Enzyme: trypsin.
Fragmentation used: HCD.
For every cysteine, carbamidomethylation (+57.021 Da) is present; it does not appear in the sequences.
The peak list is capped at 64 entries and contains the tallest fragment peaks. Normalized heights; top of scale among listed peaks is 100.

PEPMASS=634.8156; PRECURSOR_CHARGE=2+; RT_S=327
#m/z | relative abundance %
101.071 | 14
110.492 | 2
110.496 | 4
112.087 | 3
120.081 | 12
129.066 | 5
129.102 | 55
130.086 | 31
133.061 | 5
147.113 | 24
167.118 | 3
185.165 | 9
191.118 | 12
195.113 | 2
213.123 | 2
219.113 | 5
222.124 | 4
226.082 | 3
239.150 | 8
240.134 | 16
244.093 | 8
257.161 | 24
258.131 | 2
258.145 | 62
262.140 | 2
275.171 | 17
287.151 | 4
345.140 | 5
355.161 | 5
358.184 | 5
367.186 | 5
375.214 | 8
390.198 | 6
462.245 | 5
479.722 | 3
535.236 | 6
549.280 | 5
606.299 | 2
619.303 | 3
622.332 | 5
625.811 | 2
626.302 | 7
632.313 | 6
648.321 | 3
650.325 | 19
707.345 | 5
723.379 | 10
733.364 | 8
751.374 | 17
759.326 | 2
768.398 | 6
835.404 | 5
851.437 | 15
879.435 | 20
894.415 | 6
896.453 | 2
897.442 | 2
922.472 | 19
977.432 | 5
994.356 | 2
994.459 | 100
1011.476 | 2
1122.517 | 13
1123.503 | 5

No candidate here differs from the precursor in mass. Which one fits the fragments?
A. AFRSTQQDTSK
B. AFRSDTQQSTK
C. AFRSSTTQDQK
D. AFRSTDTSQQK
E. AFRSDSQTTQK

The answer is C.

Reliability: confident, 99%
Peak identities: {"Q immonium": 101.071, "R-NH3 immonium": 112.087, "F immonium": 120.081, "y1-H2O": 129.102, "y1-NH3": 130.086, "y1": 147.113, "a2": 191.118, "b2": 219.113, "int(QD)": 244.093, "y2-H2O": 257.161, "y2-NH3": 258.145, "y2": 275.171, "int(TQD)": 345.140, "b3-NH3": 358.184, "b7-H2O²⁺": 367.186, "b3": 375.214, "y3": 390.198, "b4": 462.245, "b5": 549.280, "y5": 619.303, "a6": 622.332, "p-H2O²⁺": 625.811, "p-NH3²⁺": 626.302, "b6-H2O": 632.313, "b6": 650.325, "a7": 723.379, "b7-H2O": 733.364, "b7": 751.374, "a8": 851.437, "b8": 879.435, "y8": 894.415, "b9-NH3": 977.432, "b9": 994.459, "b10": 1122.517}